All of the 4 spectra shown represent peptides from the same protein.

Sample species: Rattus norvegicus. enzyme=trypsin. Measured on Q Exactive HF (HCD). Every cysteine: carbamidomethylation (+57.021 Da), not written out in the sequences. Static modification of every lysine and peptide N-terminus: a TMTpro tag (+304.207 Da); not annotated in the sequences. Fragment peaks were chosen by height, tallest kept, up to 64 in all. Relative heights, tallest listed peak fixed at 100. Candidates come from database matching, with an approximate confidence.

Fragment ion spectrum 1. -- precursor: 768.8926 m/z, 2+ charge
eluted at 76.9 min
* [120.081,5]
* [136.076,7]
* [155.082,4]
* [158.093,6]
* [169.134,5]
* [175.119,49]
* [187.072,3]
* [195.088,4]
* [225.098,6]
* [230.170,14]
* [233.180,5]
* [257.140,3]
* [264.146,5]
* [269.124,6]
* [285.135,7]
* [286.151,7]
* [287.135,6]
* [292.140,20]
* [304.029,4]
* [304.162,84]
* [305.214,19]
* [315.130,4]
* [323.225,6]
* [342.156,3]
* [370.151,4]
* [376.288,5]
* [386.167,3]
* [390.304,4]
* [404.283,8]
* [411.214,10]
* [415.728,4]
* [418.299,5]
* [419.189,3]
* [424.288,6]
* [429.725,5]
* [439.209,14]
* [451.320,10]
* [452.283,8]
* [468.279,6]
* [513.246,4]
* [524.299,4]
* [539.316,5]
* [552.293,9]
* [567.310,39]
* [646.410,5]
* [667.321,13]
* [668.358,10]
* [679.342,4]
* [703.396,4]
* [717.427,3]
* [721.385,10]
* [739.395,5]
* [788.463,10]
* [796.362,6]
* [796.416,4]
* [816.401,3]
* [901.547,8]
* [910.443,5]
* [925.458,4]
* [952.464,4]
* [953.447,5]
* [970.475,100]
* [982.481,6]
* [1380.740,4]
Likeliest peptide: FDPGHFLDER
Assignment confidence: near certain
Explained peaks:
Imm-F: 120.081
int PG: 155.082
y1-NH3: 158.093
y1: 175.119
int GH: 195.088
int HF-CO: 257.140
int HF: 285.135
y2-H2O: 286.151
y2-NH3: 287.135
int PGH: 292.140
y2: 304.162
tag ion: 305.214
int GHF: 342.156
y3: 419.189
a1: 424.288
b5++: 429.725
int PGHF: 439.209
b1: 452.283
int HFLD: 513.246
a2: 539.316
int PGHFL: 552.293
b2: 567.310
int PGHFLD: 667.321
y5: 679.342
b4: 721.385
y6: 816.401
y8-H2O: 952.464
y8-NH3: 953.447
y8: 970.475
Looks chimeric with: YAEAGEGPVSHLATTVLQR (3+), giving b3 668.358, y6 717.427, b4 739.395, y7 788.463, b5 796.416, y8 901.547, b6 925.458, b7 982.481

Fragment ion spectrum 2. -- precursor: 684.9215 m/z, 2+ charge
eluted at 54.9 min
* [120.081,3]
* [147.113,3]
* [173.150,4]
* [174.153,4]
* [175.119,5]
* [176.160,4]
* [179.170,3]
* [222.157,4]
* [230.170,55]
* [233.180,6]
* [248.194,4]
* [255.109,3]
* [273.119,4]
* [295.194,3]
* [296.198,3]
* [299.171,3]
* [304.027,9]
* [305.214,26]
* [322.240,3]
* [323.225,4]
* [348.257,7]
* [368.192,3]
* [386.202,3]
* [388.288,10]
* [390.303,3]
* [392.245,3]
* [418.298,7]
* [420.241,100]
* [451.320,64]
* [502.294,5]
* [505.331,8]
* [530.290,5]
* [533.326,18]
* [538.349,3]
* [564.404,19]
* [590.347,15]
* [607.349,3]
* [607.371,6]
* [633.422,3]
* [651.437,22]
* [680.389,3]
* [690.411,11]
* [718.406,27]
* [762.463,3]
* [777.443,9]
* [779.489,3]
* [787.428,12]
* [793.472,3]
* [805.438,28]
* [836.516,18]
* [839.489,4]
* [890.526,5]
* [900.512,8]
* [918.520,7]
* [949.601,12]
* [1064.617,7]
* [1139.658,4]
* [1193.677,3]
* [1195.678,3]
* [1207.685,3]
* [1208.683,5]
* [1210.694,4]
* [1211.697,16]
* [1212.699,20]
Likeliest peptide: DIGQSIK
Assignment confidence: near certain
Explained peaks:
int GQS-H2O: 255.109
int GQS: 273.119
int IGQ: 299.171
tag ion: 305.214
int IGQS: 386.202
a1: 392.245
b1: 420.241
y1: 451.320
a2: 505.331
b2: 533.326
y2: 564.404
b3: 590.347
y3-H2O: 633.422
y3: 651.437
a4: 690.411
b4: 718.406
y4-NH3: 762.463
a5: 777.443
y4: 779.489
b5-H2O: 787.428
b5: 805.438
y5: 836.516
a6: 890.526
b6-H2O: 900.512
b6: 918.520
y6: 949.601

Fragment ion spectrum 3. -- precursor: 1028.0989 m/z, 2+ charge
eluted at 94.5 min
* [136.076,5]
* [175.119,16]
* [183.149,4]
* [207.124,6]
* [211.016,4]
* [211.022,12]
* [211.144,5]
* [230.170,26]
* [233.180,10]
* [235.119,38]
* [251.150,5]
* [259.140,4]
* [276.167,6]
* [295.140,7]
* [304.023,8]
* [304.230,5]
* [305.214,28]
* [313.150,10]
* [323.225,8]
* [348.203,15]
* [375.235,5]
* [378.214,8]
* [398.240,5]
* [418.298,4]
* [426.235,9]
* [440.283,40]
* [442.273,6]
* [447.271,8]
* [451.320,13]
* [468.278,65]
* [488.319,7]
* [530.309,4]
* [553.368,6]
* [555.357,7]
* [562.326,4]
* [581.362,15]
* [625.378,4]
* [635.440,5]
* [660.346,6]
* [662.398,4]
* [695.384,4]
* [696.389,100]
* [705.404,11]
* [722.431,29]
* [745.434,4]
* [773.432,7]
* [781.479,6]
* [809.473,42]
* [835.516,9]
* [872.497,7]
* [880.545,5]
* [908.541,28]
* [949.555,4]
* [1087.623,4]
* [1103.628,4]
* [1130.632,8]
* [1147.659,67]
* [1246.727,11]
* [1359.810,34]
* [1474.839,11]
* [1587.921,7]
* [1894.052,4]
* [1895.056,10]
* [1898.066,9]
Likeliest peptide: YIDLVPTNLPHLVTR
Assignment confidence: near certain
Explained peaks:
Imm-Y: 136.076
y1: 175.119
int LP-CO: 183.149
int PH-CO: 207.124
int LP: 211.144
int PH: 235.119
int HL: 251.150
y2-NH3: 259.140
y2: 276.167
int PTN-H2O: 295.140
tag ion: 305.214
int PTN: 313.150
int LPH: 348.203
y3: 375.235
int PTNL: 426.235
a1: 440.283
int PHLV: 447.271
b1: 468.278
y4: 488.319
a2: 553.368
b2: 581.362
y5: 625.378
int PTNLPH: 660.346
b3: 696.389
y6-NH3: 705.404
y6: 722.431
a4: 781.479
b4: 809.473
y7: 835.516
a5: 880.545
b5: 908.541
y8: 949.555
y10-NH3: 1130.632
y10: 1147.659
y11: 1246.727
y12: 1359.810
y13: 1474.839
y14: 1587.921

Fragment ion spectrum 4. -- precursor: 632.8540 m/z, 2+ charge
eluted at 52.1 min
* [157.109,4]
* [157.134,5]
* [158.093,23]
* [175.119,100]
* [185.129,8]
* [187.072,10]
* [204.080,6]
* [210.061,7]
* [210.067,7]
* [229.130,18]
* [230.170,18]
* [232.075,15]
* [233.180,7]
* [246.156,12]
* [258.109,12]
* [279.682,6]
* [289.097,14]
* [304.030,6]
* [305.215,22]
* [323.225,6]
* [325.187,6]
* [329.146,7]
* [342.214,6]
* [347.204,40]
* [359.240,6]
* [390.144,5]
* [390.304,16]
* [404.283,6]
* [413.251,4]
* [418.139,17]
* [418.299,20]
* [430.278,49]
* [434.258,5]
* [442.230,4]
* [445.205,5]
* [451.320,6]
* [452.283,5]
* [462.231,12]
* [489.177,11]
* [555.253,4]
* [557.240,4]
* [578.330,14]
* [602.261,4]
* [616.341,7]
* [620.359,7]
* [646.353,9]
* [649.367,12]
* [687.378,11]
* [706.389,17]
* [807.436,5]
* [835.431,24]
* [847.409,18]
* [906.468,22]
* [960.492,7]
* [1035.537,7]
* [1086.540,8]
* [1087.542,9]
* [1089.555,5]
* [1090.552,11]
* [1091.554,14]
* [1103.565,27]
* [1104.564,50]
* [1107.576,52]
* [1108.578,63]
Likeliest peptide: ICAGEALAR
Assignment confidence: near certain
Explained peaks:
y1-H2O: 157.109
y1-NH3: 158.093
y1: 175.119
y2-NH3: 229.130
y2: 246.156
int AGE: 258.109
int CAG: 289.097
tag ion: 305.215
int AGEA: 329.146
y3-NH3: 342.214
y3: 359.240
a1: 390.304
y4-NH3: 413.251
int CAGE: 418.139
b1: 418.299
y4: 430.278
b2: 578.330
y6: 616.341
b3: 649.367
y7: 687.378
b4: 706.389
a5: 807.436
b5: 835.431
y8: 847.409
b6: 906.468

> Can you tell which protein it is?
Cytochrome P450 2C11 (Cyp2c11, P08683).

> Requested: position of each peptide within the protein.
DIGQSIK (49-55), YIDLVPTNLPHLVTR (358-372), FDPGHFLDER (407-416), ICAGEALAR (434-442).

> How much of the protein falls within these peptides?
They cover 8% of the protein, 41 of its 500 residues.